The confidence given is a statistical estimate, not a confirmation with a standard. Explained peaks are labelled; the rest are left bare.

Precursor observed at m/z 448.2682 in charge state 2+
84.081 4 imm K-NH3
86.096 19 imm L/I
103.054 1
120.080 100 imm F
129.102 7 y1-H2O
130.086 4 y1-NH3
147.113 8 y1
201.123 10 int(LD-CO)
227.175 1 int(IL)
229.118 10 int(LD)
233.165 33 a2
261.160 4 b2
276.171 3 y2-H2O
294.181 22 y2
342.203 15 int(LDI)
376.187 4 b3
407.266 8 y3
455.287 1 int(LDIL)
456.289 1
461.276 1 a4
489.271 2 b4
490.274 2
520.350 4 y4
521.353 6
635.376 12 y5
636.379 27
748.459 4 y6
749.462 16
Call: FLDILFK
Chance of being right: 99%
Modified residues: none | Molecular formula: C46H70N8O10 | Monoisotopic mass: 894.5215 Da | Precursor mass error: +0.4 ppm | Share of listed intensity explained: 84% | Protein match: Small multi-drug export (KIW84_023451, A0A9D4YIX2) | Order not shown by the fragments: none

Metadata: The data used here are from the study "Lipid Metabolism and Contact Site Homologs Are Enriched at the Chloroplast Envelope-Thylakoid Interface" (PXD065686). Sample organism: Lathyrus oleraceus. The sample: material: chloroplast membrane fraction; extract: sucrose gradient membrane fraction, in-gel tryptic digest. Enzymatic digestion was performed using trypsin. MS instrument: Orbitrap Eclipse.